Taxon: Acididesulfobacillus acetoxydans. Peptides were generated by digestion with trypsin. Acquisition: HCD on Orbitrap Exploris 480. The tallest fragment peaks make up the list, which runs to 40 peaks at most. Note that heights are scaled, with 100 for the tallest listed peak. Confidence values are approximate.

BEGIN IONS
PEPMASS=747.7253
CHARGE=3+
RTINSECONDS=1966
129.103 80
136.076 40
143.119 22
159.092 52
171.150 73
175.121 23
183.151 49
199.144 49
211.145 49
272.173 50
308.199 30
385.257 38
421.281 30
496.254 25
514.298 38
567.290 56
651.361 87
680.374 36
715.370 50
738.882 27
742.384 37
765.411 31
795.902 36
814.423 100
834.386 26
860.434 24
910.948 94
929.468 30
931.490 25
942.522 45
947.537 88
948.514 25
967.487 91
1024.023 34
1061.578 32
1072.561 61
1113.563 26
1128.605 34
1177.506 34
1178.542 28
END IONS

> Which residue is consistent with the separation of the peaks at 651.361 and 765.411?
gap=114.050; residue=asparagine (N); residue mass=114.043

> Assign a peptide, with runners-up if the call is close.
PPIITENYGQWKYHEIPR (confidence 99%)

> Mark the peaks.
136.076  Y immonium
159.092  W immonium
175.121  y1
183.151  int(PI-CO)
211.145  int(PI)
272.173  y2
308.199  b3
385.257  y3
421.281  b4
514.298  y4
651.361  b6
715.370  y17+++
738.882  y11++
765.411  b7
795.902  b13++
814.423  y6
860.434  y13++
910.948  y14++
942.522  y7
967.487  y15++
1024.023  y16++
1072.561  y17++
1113.563  b10
1128.605  y8